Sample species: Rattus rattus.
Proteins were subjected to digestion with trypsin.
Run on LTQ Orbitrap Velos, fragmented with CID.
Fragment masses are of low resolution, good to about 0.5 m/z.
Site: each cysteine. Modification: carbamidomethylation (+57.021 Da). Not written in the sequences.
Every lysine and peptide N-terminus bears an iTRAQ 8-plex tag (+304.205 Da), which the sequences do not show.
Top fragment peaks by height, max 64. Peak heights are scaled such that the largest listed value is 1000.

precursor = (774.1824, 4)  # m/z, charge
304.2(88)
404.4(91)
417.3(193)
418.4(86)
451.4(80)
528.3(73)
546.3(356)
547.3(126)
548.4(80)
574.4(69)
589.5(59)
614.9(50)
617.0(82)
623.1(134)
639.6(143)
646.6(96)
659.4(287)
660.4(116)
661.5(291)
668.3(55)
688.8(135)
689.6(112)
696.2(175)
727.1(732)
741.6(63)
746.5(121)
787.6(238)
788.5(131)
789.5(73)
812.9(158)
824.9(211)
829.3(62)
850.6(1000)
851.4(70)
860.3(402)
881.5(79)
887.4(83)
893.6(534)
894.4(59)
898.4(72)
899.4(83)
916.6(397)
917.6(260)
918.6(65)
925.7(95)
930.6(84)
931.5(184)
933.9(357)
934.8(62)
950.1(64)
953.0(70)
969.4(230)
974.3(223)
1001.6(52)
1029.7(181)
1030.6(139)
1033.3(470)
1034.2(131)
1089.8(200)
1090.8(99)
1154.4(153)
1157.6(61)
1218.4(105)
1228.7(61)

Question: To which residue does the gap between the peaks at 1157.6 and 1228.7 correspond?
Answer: The observed gap, 71.1, agrees with the residue mass of alanine (A), 71.0.

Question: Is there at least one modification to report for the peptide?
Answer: Yes, specifically oxidation on M11.

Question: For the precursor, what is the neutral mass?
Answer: Multiplying (m/z − 1.00728) by 4 gives a neutral mass of 3092.700 Da.

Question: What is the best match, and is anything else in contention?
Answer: VLKEQALQEAM[Oxidation]AQLEQLELER (99%)

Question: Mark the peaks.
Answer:
  304.2 y2
  404.4 b1
  417.3 y3
  528.3 y4-H2O
  546.3 y4
  547.3 y4 iso1
  614.9 y10++
  639.6 b6++
  659.4 y5
  660.4 y5 iso1
  688.8 y11++
  696.2 b7++
  787.6 y6
  860.3 b10++
  916.6 y7
  917.6 y7 iso1
  933.9 b11++
  969.4 b12++
  1029.7 y8
  1030.6 y8 iso1
  1033.3 b13++
  1089.8 b14++
  1154.4 b15++
  1157.6 y9
  1218.4 b16++
  1228.7 y10

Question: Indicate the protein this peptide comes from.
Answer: Switching B-cell complex subunit SWAP70 (Swap70, D3ZRE7, Rattus norvegicus), residues 526 to 546.